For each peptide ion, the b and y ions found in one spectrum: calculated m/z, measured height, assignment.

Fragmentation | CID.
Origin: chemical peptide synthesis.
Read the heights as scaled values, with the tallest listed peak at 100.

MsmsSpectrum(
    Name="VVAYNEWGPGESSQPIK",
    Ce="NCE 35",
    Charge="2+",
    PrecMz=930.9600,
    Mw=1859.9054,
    mz_values=[260.197, 270.181, 357.250, 423.222, 433.245, 471.748, 485.308, 500.259, 547.287, 572.340, 593.299, 659.372, 676.330, 788.415, 831.892, 845.436, 862.409, 919.431, 942.489, 999.511, 1016.484, 1073.505, 1185.590, 1202.548, 1289.580, 1314.632, 1376.612, 1428.675, 1504.670, 1591.739, 1601.723, 1662.776, 1714.807, 1761.844],
    intensity_values=[0.05, 0.69, 20.10, 0.10, 2.03, 0.17, 2.80, 0.13, 2.62, 5.93, 1.37, 33.64, 8.11, 6.71, 10.50, 21.50, 20.40, 5.93, 50.93, 100.00, 0.84, 1.93, 48.88, 10.49, 3.63, 13.45, 1.93, 13.07, 17.75, 2.42, 0.20, 2.44, 4.52, 0.01],
    label=["y2+", "b3+", "y3+", "y8++", "b4+", "y9++", "y4+", "y10++", "b5+", "y5+", "y11++", "y6+", "b6+", "y7+", "y15++", "y8+", "b7+", "b8+", "y9+", "y10+", "b9+", "b10+", "y11+", "b11+", "b12+", "y12+", "b13+", "y13+", "b14+", "y14+", "b15+", "y15+", "b16+", "y16+"]
)

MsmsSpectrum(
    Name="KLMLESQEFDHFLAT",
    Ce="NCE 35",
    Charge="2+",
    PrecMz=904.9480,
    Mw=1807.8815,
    mz_values=[304.187, 373.227, 451.255, 480.247, 486.311, 490.230, 554.259, 588.314, 611.295, 615.353, 662.296, 679.824, 702.385, 703.341, 753.358, 784.359, 809.900, 830.444, 840.901, 845.419, 850.409, 959.487, 979.452, 1106.555, 1107.510, 1194.543, 1221.582, 1323.585, 1358.641, 1436.669, 1505.709, 1567.710, 1618.793, 1680.794, 1689.830],
    intensity_values=[0.04, 0.87, 0.55, 0.17, 1.89, 0.25, 0.19, 2.43, 0.40, 5.37, 0.36, 16.49, 1.37, 1.35, 34.59, 0.59, 65.97, 3.31, 2.40, 100.00, 2.78, 3.61, 1.86, 3.08, 2.16, 5.15, 7.64, 2.41, 3.87, 1.72, 1.20, 1.99, 0.50, 0.88, 0.06],
    label=["y3+", "b3+", "y4+", "b8++", "b4+", "y8++", "y9++", "y5+", "b10++", "b5+", "y11++", "b11++", "b6+", "y6+", "b12++", "y13++", "b13++", "b7+", "y14++", "b14++", "y7+", "b8+", "y8+", "b9+", "y9+", "y10+", "b10+", "y11+", "b11+", "y12+", "b12+", "y13+", "b13+", "y14+", "b14+"]
)

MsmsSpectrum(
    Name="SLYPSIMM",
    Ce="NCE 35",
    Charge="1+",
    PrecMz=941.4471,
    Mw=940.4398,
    mz_values=[281.099, 364.187, 394.183, 461.239, 481.215, 548.271, 578.268, 661.356, 741.331, 792.396, 854.415],
    intensity_values=[0.60, 2.57, 1.49, 2.23, 0.71, 2.19, 100.00, 48.14, 35.91, 34.77, 0.03],
    label=["y2+", "b3+", "y3+", "b4+", "y4+", "b5+", "y5+", "b6+", "y6+", "b7+", "y7+"]
)

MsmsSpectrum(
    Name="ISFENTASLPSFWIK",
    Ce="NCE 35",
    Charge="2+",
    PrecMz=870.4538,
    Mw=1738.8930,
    mz_values=[260.197, 348.192, 446.276, 477.234, 489.276, 524.795, 575.319, 591.277, 593.345, 632.340, 680.377, 692.325, 696.862, 763.362, 770.396, 777.429, 850.394, 890.513, 963.478, 977.545, 1048.583, 1060.531, 1147.563, 1149.630, 1263.673, 1294.631, 1392.716, 1480.711, 1539.784, 1593.795, 1626.816],
    intensity_values=[0.89, 0.32, 5.96, 2.31, 0.03, 0.02, 0.30, 2.93, 2.94, 3.57, 2.53, 3.30, 0.47, 6.04, 7.11, 100.00, 4.08, 19.87, 14.82, 44.43, 26.07, 0.54, 0.70, 12.04, 11.27, 2.49, 2.97, 2.98, 0.71, 2.78, 0.24],
    label=["y2+", "b3+", "y3+", "b4+", "y8++", "y9++", "y10++", "b5+", "y4+", "y11++", "y5+", "b6+", "y12++", "b7+", "y13++", "y6+", "b8+", "y7+", "b9+", "y8+", "y9+", "b10+", "b11+", "y10+", "y11+", "b12+", "y12+", "b13+", "y13+", "b14+", "y14+"]
)

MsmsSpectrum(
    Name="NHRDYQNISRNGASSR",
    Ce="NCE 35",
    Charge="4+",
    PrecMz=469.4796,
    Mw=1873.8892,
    mz_values=[131.579, 136.742, 175.084, 175.095, 175.119, 204.609, 210.614, 229.438, 239.124, 252.109, 262.122, 262.151, 272.125, 278.811, 296.146, 310.139, 316.505, 343.654, 349.183, 354.520, 374.196, 376.844, 407.683, 408.210, 417.712, 420.220, 428.878, 474.254, 477.242, 485.899, 509.578, 521.247, 523.237, 538.589, 541.936, 564.763, 567.600, 587.623, 591.284, 595.305, 642.813, 676.837, 686.300, 699.835, 728.345, 734.350, 747.386, 763.864, 807.380, 814.359, 834.418, 850.896, 928.402, 1128.518],
    intensity_values=[0.02, 0.07, 2.06, 2.06, 2.06, 1.61, 0.28, 0.13, 0.46, 8.42, 6.51, 6.51, 0.61, 0.54, 0.53, 0.03, 0.75, 14.60, 8.84, 1.06, 3.03, 5.68, 40.14, 40.14, 97.85, 3.04, 7.12, 29.76, 5.88, 2.03, 4.13, 14.06, 8.79, 2.54, 100.00, 1.10, 0.69, 31.54, 22.16, 12.47, 0.78, 8.54, 5.49, 0.25, 1.11, 4.93, 0.12, 0.79, 0.66, 2.03, 0.08, 0.22, 1.31, 0.02],
    label=["y2++", "b3+++", "b4+++", "y3++", "y1+", "b3++", "y4++", "b5+++", "y5++", "b2+", "b4++", "y2+", "b6+++", "y8+++", "y6++", "b7+++", "y9+++", "b5++", "y3+", "y10+++", "y7++", "b9+++", "b6++", "b3+", "y8++", "y4+", "b10+++", "y9++", "y5+", "b12+++", "b13+++", "b8++", "b4+", "b14+++", "y14+++", "b9++", "b15+++", "y15+++", "y6+", "y11++", "b10++", "y12++", "b5+", "b11++", "b12++", "y13++", "y7+", "b13++", "b14++", "b6+", "y8+", "b15++", "b7+", "b9+"]
)